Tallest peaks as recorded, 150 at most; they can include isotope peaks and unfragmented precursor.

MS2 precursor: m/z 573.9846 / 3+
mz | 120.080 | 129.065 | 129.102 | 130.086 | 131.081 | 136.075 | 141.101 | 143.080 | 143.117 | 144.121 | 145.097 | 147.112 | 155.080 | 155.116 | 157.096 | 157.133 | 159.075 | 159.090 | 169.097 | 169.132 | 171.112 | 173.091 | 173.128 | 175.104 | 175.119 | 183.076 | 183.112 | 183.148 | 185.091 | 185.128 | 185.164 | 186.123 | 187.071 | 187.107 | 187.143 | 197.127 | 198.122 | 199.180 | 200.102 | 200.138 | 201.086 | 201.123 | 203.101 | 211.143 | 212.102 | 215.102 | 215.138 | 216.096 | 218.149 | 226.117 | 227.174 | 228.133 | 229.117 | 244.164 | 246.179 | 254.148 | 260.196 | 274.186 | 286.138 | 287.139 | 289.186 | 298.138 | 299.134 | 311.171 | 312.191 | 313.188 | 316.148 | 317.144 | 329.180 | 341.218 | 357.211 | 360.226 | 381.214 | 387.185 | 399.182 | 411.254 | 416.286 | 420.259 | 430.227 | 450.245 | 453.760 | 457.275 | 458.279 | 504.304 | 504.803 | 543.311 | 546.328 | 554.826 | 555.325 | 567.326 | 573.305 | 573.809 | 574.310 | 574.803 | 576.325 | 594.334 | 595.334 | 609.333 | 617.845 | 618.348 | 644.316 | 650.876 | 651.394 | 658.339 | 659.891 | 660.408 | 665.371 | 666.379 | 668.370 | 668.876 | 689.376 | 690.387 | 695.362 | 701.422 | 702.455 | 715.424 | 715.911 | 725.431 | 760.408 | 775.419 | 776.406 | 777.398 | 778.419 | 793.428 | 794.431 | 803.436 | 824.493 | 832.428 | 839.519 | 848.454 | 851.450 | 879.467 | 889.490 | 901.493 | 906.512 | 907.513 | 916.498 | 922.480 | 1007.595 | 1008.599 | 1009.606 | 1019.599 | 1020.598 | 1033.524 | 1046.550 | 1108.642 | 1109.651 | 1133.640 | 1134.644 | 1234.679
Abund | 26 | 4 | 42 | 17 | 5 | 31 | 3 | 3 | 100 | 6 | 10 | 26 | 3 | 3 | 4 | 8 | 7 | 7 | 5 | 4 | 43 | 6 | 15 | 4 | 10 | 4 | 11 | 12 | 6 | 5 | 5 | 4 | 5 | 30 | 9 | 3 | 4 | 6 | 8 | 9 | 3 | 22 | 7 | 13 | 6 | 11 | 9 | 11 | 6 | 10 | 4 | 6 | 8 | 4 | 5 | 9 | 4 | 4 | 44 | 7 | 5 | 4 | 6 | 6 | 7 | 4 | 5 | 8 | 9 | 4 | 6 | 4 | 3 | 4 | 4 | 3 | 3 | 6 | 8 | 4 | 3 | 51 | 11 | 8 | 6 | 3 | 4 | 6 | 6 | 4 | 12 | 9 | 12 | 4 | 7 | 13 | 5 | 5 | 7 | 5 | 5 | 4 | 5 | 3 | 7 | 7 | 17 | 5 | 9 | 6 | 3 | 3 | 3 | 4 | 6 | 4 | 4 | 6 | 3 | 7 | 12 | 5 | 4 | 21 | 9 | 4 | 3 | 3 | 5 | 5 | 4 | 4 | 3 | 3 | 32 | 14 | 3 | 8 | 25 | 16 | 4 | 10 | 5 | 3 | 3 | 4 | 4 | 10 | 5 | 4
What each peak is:
143.117 a2
457.275 y4
286.138 b3
171.112 b2
129.102 y1-H2O
906.512 y8
187.107 internal DV-CO
147.112 y1
201.123 internal VT
793.428 y7
130.086 y1-NH3
665.371 y6
173.128 internal VT-CO
907.513 y8+i
594.334 y5
776.406 y7-NH3
215.102 internal DV
216.096 internal TN
458.279 y4+i
183.112 internal VT-H2O
1133.640 y10
1019.599 y9
200.138 internal NL-CO
668.370 y12^2
329.180 internal TNL
794.431 y7+i
229.117 internal LD
317.144 internal TTN
200.102 internal QA
430.227 internal TTNL
775.419 y14^2
287.139 b3+i
617.845 y11^2
203.101 internal TT
185.091 internal TT-H2O
144.121 a2+i
212.102 internal PN
311.171 internal PNV
228.133 internal NL
199.180 internal LL-CO
668.876 y12^2+i
299.134 internal TTN-H2O
246.179 y2
1134.644 y10+i
1020.598 y9+i
666.379 y6+i
618.348 y11^2+i
595.334 y5+i
609.333 y11-NH3^2
316.148 internal DVT
450.245 internal LQAH
778.419 b15-H2O^2
341.218 internal NLL
1234.679 y11
360.226 y3
567.326 y10^2
298.138 internal DVT-H2O
227.174 internal LL
313.188 internal LQA
889.490 y8-NH3
453.760 y8^2
Candidate peptides:
* GLDVTTNLLQAHPNVK, firm
Mods: none
Elemental formula: C75H126N22O24
Cleavages seen: 14 of 15
Measured neutral mass: 1718.932 Da
Stretches of unproven order: G1-L2

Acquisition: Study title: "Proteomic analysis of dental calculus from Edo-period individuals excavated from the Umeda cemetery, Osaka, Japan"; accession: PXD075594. Cleaved with trypsin. Tandem mass spectra were obtained on Q Exactive Plus by means of HCD fragmentation.